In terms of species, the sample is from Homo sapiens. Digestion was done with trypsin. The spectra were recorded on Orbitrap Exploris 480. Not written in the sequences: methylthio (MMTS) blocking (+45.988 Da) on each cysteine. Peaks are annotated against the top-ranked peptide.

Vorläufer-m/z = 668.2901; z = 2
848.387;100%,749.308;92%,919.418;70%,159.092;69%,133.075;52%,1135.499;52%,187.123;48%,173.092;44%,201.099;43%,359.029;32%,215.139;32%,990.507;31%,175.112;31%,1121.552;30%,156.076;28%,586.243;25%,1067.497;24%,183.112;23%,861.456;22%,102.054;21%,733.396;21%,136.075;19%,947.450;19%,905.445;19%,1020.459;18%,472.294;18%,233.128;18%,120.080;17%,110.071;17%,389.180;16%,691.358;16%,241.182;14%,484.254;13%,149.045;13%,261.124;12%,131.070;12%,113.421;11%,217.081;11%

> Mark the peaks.
immonium E 102.054
immonium Y 136.075
a_2 173.092
y_4 586.243
y_5 749.308
y_6 848.387
y_7 919.418
y_8 1020.459
y_9 1135.499

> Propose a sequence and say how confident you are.
AEDTAVYYCVR, probability 99%

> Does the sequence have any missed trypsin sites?
It has none.

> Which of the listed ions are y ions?
y4, y5, y6, y7, y8 and y9.

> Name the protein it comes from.
Probable non-functional immunoglobulin heavy variable 3-35 (IGHV3-35, A0A0C4DH35), residues 107 to 117.